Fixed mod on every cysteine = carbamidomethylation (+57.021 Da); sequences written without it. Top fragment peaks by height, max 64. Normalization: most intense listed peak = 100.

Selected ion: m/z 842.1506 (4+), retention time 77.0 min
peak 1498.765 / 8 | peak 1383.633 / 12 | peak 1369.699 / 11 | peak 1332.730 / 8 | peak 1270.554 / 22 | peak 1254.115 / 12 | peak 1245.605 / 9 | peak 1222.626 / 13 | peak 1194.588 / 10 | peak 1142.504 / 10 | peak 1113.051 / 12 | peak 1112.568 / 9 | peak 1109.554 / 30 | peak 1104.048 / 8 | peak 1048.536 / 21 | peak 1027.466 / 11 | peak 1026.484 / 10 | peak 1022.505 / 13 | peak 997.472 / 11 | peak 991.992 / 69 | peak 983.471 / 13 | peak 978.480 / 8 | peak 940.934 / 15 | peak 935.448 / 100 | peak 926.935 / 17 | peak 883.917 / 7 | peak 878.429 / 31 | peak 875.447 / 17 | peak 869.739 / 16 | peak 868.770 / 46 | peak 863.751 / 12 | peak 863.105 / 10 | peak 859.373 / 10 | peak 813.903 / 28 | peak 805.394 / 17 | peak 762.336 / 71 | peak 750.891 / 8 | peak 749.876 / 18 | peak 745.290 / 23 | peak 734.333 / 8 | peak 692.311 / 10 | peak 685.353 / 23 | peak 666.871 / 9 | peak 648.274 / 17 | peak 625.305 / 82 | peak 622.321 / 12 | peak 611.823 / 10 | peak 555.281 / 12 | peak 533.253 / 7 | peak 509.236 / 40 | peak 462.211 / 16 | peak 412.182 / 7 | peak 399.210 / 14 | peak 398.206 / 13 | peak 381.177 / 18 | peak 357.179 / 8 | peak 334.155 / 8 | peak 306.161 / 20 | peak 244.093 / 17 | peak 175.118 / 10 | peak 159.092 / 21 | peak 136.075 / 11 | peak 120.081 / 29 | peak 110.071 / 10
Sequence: WFQADNPPADQLLNEQEFLSFLHPEHSR [fairly high]
PTMs: none; Calculated monoisotopic mass: 3364.5901 Da; Error: -5.0 ppm; Cleavages seen: 22 of 27; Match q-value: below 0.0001; Measured neutral mass: 3364.573 Da; Order taken from the database: W1-F2, P8-A9, L22-H23, P24-E25, H26-S27
Peak assignments:
peak 1498.765 / 8 [y12] | peak 1383.633 / 12 [b12] | peak 1369.699 / 11 [y11] | peak 1332.730 / 8 [?] | peak 1270.554 / 22 [b11] | peak 1254.115 / 12 [y21^2+] | peak 1245.605 / 9 [y21-NH3^2+] | peak 1222.626 / 13 [y10] | peak 1194.588 / 10 [?] | peak 1142.504 / 10 [b10] | peak 1113.051 / 12 [?] | peak 1112.568 / 9 [y18^2+] | peak 1109.554 / 30 [y9] | peak 1104.048 / 8 [y18-NH3^2+] | peak 1048.536 / 21 [y17^2+] | peak 1027.466 / 11 [b9] | peak 1026.484 / 10 [?] | peak 1022.505 / 13 [y8] | peak 997.472 / 11 [?] | peak 991.992 / 69 [y16^2+] | peak 983.471 / 13 [y16-NH3^2+] | peak 978.480 / 8 [?] | peak 940.934 / 15 [?] | peak 935.448 / 100 [y15^2+] | peak 926.935 / 17 [y15-NH3^2+] | peak 883.917 / 7 [?] | peak 878.429 / 31 [y14^2+] | peak 875.447 / 17 [y7] | peak 869.739 / 16 [?] | peak 868.770 / 46 [y22^3+] | peak 863.751 / 12 [?] | peak 863.105 / 10 [?] | peak 859.373 / 10 [b7] | peak 813.903 / 28 [y13^2+] | peak 805.394 / 17 [y13-NH3^2+] | peak 762.336 / 71 [?] | peak 750.891 / 8 [?] | peak 749.876 / 18 [y12^2+] | peak 745.290 / 23 [b6-NH3] | peak 734.333 / 8 [?] | peak 692.311 / 10 [?] | peak 685.353 / 23 [y11^2+] | peak 666.871 / 9 [?] | peak 648.274 / 17 [b5] | peak 625.305 / 82 [y5] | peak 622.321 / 12 [internal-PPADQL] | peak 611.823 / 10 [y10^2+] | peak 555.281 / 12 [y9^2+] | peak 533.253 / 7 [b4] | peak 509.236 / 40 [internal-PPADQ] | peak 462.211 / 16 [b3] | peak 412.182 / 7 [internal-PADQ] | peak 399.210 / 14 [y3] | peak 398.206 / 13 [?] | peak 381.177 / 18 [internal-PPAD] | peak 357.179 / 8 [internal-DQL] | peak 334.155 / 8 [b2] | peak 306.161 / 20 [a2] | peak 244.093 / 17 [internal-DQ] | peak 175.118 / 10 [y1] | peak 159.092 / 21 [immonium W] | peak 136.075 / 11 [?] | peak 120.081 / 29 [immonium F] | peak 110.071 / 10 [immonium H]

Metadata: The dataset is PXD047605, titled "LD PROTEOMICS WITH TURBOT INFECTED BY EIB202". The material is from Scophthalmus maximus. Recorded for this sample: material: liver lipid droplets; time: 48 hours post-injection; treatment: PBS injection (control). The proteins underwent trypsin digestion. Run on Q Exactive HF, fragmented with HCD.